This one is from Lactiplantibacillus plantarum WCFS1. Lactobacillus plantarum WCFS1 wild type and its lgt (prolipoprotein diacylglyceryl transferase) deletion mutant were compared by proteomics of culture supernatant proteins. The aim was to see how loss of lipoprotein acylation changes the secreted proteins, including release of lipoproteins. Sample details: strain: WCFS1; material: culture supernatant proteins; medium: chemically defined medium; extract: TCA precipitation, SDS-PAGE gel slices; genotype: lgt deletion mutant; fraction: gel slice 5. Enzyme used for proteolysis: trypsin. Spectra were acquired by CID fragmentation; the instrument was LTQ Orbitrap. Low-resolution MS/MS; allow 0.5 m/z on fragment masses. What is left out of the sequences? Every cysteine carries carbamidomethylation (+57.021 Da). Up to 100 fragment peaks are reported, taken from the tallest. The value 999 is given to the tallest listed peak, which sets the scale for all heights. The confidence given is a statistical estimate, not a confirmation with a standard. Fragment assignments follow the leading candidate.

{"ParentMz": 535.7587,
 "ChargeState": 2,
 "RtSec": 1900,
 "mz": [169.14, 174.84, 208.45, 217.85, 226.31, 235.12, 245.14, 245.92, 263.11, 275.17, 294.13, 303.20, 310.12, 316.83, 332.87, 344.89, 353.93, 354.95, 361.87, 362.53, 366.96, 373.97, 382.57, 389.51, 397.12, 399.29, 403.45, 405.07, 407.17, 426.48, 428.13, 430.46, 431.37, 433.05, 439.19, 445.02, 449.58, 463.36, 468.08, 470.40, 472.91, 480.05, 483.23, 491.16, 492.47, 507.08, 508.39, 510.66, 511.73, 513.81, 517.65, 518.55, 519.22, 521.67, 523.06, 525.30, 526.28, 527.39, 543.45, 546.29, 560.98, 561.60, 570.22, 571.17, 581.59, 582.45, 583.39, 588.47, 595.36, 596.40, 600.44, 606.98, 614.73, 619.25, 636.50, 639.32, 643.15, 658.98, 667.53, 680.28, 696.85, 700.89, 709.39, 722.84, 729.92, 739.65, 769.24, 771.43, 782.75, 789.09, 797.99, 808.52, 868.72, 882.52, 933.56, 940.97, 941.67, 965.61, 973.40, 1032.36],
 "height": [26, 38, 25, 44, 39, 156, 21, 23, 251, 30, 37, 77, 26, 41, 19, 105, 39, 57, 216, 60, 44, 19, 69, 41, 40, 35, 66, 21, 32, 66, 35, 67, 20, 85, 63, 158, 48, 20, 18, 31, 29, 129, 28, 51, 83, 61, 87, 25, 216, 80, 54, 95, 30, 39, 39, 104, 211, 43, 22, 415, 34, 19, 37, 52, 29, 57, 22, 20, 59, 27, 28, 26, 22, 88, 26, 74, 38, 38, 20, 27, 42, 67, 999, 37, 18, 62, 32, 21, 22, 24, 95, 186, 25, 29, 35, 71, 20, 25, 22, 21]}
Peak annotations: y2+ 303.20; y4+ 546.29; y5+ 709.39; y6+ 808.52; b2+ 263.11; b4+ 525.30; b2-H2O+ 245.14; a2+ 235.12
Peptide call: DFVYGWQR
ID confidence: high
Molecular formula: C51H67N13O13 | Calculated monoisotopic mass: 1069.4981 Da | Protein match: Oligopeptide ABC transporter, substrate binding protein (oppA, F9UN51) | Order taken from the database: D1-F2, G5-W6, Q7-R8